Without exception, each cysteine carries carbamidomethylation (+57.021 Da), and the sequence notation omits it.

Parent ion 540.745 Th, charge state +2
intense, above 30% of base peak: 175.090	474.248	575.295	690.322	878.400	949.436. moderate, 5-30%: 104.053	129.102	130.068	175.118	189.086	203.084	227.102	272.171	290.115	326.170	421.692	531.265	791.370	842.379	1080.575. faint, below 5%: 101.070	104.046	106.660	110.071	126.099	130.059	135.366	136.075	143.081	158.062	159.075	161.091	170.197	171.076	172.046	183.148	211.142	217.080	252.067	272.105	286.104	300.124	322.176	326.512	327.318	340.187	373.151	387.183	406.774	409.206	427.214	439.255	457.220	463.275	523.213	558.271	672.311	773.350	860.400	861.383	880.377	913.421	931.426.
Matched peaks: 104.05 -> M immonium, 159.08 -> internal AS, 161.09 -> internal ST-CO, 171.08 -> internal ST-H2O, 175.09 -> a2, 175.12 -> y1, 189.09 -> internal ST, 203.08 -> b2, 217.08 -> internal TD, 272.11 -> b3-H2O, 290.12 -> b3, 373.15 -> b4-H2O, 387.18 -> y7-H2O++, 457.22 -> y4-NH3, 474.25 -> y4, 558.27 -> y5-NH3, 575.30 -> y5, 672.31 -> y6-H2O, 690.32 -> y6, 791.37 -> y7, 878.40 -> y8, 931.43 -> y9-H2O, 949.44 -> y9
Interpretation: MASTDTPMAR, 0.99
Explained intensity: 74%
Cleavages seen: 7 of 9

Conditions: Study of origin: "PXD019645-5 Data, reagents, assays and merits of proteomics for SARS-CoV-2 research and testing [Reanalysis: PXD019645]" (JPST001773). Digestion of the proteins employed trypsin. Instrument | Orbitrap Fusion Lumos.